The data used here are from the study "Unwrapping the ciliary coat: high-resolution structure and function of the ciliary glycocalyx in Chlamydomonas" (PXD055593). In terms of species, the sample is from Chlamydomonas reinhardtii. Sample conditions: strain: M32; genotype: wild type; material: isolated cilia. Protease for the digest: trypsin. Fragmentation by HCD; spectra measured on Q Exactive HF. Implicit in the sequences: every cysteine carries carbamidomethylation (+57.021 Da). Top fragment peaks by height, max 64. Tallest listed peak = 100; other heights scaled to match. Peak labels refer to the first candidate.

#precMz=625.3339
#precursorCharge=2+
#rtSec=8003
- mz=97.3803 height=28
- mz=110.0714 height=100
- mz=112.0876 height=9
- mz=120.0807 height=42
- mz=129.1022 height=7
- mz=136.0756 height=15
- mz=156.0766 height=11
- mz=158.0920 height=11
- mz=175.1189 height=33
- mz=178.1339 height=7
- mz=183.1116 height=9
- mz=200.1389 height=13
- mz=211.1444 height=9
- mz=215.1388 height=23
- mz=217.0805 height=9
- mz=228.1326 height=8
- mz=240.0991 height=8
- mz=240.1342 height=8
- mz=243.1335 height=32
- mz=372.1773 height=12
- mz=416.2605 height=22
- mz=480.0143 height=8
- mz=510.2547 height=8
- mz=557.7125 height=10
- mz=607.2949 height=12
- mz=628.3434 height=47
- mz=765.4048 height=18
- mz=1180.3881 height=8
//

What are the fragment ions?
175.1189 [y1] | 416.2605 [y3] | 628.3434 [y5] | 765.4048 [y6] | 243.1335 [b2] | 372.1773 [b3] | 158.0920 [y1-17] | 215.1388 [a2] | 110.0714 [Imm-H] | 112.0876 [Imm-R-17]

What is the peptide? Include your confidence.
LEEIHPDQLR (0.99)

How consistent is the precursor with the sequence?
Computed m/z 625.3304, giving +5.6 ppm error.

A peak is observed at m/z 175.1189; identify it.
m/z 175.1189 corresponds to y1, i.e. the last residue (R), charge 1+.